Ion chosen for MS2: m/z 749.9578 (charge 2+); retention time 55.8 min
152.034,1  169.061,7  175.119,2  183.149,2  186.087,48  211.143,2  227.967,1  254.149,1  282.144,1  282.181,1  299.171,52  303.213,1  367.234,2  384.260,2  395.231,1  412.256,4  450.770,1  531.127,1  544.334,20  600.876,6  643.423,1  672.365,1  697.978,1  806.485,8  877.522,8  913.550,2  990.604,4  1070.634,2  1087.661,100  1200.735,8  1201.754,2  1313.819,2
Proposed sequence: GQLLPLAYNLLKR 99%
Modified residues: none
Elemental formula: C70H119N19O17
Monoisotopic mass: 1497.9031 Da
Precursor mass error: -1.4 ppm
Intensity explained: 95%
Residues the ladder does not order: G1-Q2, N9-L11
Identified fragments: b(2)-NH3 = 169.061, y(1) = 175.119, int LP-CO = 183.149, b(2) = 186.087, int LP = 211.143, b(3)-NH3 = 282.144, int PLA = 282.181, b(3) = 299.171, y(2) = 303.213, a(4) = 384.260, b(4)-NH3 = 395.231, b(4) = 412.256, y(9)++ = 544.334, y(10)++ = 600.876, y(5) = 643.423, y(6) = 806.485, y(7) = 877.522, y(8) = 990.604, y(9)-NH3 = 1070.634, y(9) = 1087.661, y(10) = 1200.735, y(11) = 1313.819

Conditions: Biological source: Homo sapiens. Note that fragmentation was by HCD.